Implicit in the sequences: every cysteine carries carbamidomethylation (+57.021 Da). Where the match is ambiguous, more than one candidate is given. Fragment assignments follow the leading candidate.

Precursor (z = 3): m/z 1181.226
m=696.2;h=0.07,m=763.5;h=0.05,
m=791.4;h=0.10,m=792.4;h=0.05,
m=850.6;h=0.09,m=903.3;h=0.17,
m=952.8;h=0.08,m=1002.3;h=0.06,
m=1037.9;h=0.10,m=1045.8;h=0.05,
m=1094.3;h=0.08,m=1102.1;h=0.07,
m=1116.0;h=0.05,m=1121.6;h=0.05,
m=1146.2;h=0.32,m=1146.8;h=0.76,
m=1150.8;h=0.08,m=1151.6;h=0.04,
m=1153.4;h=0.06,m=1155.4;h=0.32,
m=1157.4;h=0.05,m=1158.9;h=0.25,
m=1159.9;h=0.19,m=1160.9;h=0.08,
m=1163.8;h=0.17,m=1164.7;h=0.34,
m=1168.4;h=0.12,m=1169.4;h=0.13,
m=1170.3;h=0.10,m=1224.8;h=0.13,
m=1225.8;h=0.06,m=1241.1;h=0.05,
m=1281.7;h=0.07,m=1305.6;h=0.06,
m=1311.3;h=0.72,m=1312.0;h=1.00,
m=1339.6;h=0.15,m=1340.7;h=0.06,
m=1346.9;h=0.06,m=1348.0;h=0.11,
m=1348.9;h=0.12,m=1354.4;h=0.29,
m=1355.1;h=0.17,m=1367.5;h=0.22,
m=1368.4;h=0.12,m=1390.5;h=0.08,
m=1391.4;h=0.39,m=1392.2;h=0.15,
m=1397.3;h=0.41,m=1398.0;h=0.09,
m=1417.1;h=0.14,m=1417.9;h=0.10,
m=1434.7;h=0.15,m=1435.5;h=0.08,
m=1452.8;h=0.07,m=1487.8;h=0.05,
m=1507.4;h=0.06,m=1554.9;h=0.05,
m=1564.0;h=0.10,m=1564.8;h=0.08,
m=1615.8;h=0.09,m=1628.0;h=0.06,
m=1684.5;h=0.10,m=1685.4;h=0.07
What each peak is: [(763.5, "y6"), (850.6, "y7"), (1224.8, "y10"), (1339.6, "y11"), (1452.8, "y12"), (1615.8, "y13"), (1045.8, "b19^2"), (1102.1, "b20^2"), (1346.9, "b24^2"), (1507.4, "b27^2"), (1564.0, "b28^2"), (1628.0, "b29^2"), (1684.5, "b30^2"), (1434.7, "y12-H2O"), (1225.8, "y10 isotope"), (1340.7, "y11 isotope")]
Top hit: GTNDDGHVANFVETEQVIYLDDCVSSFIQIR (high)
PTMs: only the fixed ones
Formula: C153H233N41O54S
Calculated mass: 3540.6467 Da
Matched intensity: 14%
Bond coverage: 10 of 30
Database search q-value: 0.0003
Source protein: Synaptojanin-1 (Synj1, Q8CHC4)
Position in protein: 220-250

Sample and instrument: The sample derives from Mus musculus. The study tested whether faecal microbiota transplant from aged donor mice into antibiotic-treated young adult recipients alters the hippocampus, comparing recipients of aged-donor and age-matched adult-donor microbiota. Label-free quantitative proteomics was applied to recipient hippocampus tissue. Enzymatic digestion was performed using trypsin. Fragmentation by CID; spectra measured on Orbitrap Fusion ETD. Expect fragment mass errors of up to 0.5 m/z.